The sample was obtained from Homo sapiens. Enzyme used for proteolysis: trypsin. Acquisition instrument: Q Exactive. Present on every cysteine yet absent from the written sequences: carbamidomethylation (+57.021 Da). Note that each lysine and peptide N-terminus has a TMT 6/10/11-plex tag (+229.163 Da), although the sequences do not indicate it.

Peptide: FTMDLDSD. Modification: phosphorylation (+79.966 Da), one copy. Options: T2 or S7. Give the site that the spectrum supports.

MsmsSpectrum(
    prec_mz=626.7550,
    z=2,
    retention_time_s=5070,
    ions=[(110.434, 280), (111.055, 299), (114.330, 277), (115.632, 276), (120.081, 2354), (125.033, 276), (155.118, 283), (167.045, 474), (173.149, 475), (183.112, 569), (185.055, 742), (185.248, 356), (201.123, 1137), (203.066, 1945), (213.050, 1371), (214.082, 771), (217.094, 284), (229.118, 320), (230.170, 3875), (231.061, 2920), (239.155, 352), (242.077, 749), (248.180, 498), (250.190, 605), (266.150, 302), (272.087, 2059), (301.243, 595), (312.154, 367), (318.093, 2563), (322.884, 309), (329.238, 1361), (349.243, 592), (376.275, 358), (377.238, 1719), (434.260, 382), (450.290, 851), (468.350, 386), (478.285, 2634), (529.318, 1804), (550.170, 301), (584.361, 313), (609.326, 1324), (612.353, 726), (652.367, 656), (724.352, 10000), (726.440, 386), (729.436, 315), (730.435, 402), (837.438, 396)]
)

Modification site S7, peptide FTMDLDS(ph)D. The evidence from b2 at 478.285, b3 at 609.326 and b4 at 724.352 fits S7 and not T2.

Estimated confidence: almost certain
Interpreted peaks: 724.352: b4, 230.170: intact tag, 478.285: b2, 318.093: y3-H3PO4, 120.081: imm(F), 203.066: y2-H3PO4, 377.238: b1, 609.326: b3, 201.123: int. DL-CO, 450.290: a2, 349.243: a1, 837.438: b5, 229.118: int. DL